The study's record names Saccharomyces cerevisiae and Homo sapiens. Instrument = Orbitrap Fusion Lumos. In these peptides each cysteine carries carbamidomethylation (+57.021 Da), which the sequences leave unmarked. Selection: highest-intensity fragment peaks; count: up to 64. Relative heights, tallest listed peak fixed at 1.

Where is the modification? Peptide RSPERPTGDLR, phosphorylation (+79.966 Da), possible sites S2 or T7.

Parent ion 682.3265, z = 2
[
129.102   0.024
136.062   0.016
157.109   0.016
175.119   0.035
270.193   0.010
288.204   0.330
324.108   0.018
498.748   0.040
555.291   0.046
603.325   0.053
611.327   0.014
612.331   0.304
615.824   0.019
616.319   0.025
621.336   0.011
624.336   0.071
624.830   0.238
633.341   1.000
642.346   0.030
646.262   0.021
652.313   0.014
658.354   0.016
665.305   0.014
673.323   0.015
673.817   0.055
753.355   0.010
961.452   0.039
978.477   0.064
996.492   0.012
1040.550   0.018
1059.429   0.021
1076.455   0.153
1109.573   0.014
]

b2 at 324.108, y6 at 658.354 and y9 at 1040.550: consistent with S2, not with T7. The site of modification is S2; the peptide is RS(+79.97)PERPTGDLR.

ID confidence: 0.99
Peaks accounted for:
633.341: precursor-H3PO4++
288.204: y2
1076.455: b9
978.477: b9-H3PO4
673.817: precursor-NH3++
555.291: y10-H3PO4++
175.119: y1
1059.429: b9-NH3
324.108: b2
1040.550: y9
658.354: y6
157.109: y1-H2O
673.323: precursor-H2O++
1109.573: y10-H3PO4
270.193: y2-H2O